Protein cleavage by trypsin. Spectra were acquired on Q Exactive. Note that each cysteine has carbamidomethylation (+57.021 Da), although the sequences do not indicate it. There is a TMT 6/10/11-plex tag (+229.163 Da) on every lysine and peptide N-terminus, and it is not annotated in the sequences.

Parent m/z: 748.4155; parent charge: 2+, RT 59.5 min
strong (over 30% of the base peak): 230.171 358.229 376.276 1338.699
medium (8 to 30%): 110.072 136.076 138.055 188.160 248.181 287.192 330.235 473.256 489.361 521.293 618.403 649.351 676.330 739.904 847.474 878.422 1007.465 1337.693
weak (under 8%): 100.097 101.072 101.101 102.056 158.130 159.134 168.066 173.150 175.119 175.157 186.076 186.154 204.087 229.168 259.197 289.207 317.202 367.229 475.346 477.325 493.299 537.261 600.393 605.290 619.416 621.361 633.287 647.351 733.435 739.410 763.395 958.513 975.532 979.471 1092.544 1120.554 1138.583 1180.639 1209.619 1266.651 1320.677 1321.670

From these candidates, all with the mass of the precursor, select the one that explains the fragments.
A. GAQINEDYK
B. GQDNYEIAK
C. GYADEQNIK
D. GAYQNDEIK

Option: D; peptide: GAYQNDEIK. Number of matched b and y ions: 6 for A, 4 for B, 8 for C and 14 for D.

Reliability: almost certain
Labelled peaks: 230.17 is tag ion, 376.28 is y1+, 358.23 is b2+, 878.42 is b6+, 330.24 is a2+, 618.40 is y3+, 287.19 is b1+, 1007.47 is b7+, 521.29 is b3+, 489.36 is y2+, 649.35 is b4+, 739.90 is p-NH3++, 136.08 is Y immonium, 847.47 is y5+, 493.30 is a3+, 1120.55 is b8+, 733.44 is y4+, 763.40 is b5+, 979.47 is a7+, 739.41 is p-H2O++, 975.53 is y6+, 259.20 is a1+, 600.39 is y3-H2O+, 621.36 is a4+, 958.51 is y6-NH3+, 102.06 is E immonium, 101.07 is Q immonium